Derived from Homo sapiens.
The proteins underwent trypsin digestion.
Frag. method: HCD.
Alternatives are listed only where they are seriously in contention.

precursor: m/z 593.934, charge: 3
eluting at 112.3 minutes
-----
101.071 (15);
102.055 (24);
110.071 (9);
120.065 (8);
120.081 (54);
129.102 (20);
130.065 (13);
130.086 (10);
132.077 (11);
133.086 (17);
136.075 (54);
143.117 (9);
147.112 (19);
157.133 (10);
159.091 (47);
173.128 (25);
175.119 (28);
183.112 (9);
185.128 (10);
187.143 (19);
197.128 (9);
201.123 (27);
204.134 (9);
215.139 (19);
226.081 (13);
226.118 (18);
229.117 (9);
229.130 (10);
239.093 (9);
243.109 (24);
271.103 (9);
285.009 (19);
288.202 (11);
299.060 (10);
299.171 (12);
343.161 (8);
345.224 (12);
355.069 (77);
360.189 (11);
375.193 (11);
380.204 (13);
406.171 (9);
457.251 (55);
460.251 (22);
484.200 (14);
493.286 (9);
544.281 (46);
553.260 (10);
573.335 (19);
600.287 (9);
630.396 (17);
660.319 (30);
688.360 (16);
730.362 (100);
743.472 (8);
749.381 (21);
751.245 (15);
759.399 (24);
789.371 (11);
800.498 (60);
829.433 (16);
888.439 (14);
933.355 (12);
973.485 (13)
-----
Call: NQYDN(+0.98)DVTVWSPQGR
Estimated probability: 99%
Modifications: deamidation on N5
Molecular formula: C76H110N22O28
Calculated mass: 1778.7860 Da
Share of listed intensity explained: 34%
Bond coverage: 8 of 14
Protein's organism: Homo sapiens
Measured neutral mass: 1778.780 Da
Annotation:
101.071 → imm Q
136.075 → imm Y
159.091 → imm W
175.119 → y1
226.081 → b2-NH3
229.130 → y4++
243.109 → b2
406.171 → b3
457.251 → y4
544.281 → y5
730.362 → y6
751.245 → b6
829.433 → y7
933.355 → b8-H2O